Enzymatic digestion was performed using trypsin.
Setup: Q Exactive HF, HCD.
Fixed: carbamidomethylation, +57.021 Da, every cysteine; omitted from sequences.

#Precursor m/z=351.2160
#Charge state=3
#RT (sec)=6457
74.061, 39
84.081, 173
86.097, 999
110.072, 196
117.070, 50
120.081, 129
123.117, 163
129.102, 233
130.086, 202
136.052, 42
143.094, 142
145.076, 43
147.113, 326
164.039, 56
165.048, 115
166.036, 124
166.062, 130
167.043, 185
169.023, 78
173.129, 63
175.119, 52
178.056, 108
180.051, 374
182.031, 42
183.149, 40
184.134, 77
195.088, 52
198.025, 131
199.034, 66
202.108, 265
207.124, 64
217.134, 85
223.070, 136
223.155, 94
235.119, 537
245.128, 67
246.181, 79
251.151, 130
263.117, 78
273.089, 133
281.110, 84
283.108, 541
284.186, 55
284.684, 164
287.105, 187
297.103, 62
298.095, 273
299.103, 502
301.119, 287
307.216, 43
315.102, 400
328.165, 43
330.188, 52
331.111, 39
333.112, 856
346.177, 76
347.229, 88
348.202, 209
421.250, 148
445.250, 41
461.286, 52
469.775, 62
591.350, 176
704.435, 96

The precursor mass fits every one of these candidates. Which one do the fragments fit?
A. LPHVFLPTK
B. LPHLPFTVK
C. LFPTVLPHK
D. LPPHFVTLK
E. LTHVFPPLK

Select B (LPHLPFTVK). Matches among the b and y ions: 6 for A, 10 for B, 3 for C, 5 for D and 4 for E.

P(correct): 99%
Explained peaks: 74.06 is y1(2+); 84.08 is imm K-NH3; 86.10 is imm L/I; 110.07 is imm H; 120.08 is imm F; 129.10 is y1-H2O; 130.09 is y1-NH3; 147.11 is y1; 183.15 is a2; 246.18 is y2; 328.17 is PFT-H2O internal; 330.19 is b3-H2O; 346.18 is PFT internal; 347.23 is y3; 348.20 is b3; 421.25 is y7(2+); 461.29 is b4; 469.78 is y8(2+); 591.35 is y5; 704.44 is y6